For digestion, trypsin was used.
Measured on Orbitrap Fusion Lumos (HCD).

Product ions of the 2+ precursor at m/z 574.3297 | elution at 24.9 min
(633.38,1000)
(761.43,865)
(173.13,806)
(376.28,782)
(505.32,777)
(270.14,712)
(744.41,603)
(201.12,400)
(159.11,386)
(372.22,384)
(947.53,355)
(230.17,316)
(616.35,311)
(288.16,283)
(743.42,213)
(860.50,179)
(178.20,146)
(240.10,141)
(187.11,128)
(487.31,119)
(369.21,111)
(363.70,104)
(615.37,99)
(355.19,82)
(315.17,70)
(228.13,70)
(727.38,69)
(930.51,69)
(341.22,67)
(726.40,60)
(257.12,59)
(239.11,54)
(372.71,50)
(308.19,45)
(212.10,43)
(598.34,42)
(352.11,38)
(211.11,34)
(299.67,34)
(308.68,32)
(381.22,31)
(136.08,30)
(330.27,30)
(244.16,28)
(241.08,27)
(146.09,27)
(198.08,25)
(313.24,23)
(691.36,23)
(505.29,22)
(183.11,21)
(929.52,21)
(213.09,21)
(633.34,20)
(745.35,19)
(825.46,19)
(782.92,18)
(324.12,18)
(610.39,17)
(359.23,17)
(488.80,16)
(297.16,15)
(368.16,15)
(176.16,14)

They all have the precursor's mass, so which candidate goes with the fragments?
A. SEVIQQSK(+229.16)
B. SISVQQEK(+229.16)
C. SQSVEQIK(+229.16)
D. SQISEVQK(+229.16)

Option: B; peptide: SISVQQEK(+229.16). b and y ions with a match: 1 for A, 9 for B, 1 for C and 1 for D.

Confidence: secure, 99%
Explained peaks:
ion	m/z
y1	376.28
y2	505.32
y3	633.38
y4	761.43
y4²⁺	381.22
y5	860.50
y6	947.53
b2	201.12
b3	288.16
y2-H2O	487.31
y3-H2O	615.37
y3-NH3	616.35
y4-H2O	743.42
y4-NH3	744.41
y4-H2O²⁺	372.22
y4-NH3²⁺	372.71
y6-H2O	929.52
y6-NH3	930.51
b2-H2O	183.11
b3-H2O	270.14
b4-H2O	369.21
a2	173.13
internal SV-CO	159.11
internal SV	187.11
internal VQ	228.13
internal QQ	257.12
internal SVQ-H2O	297.16
internal SVQ	315.17
tag ion	230.17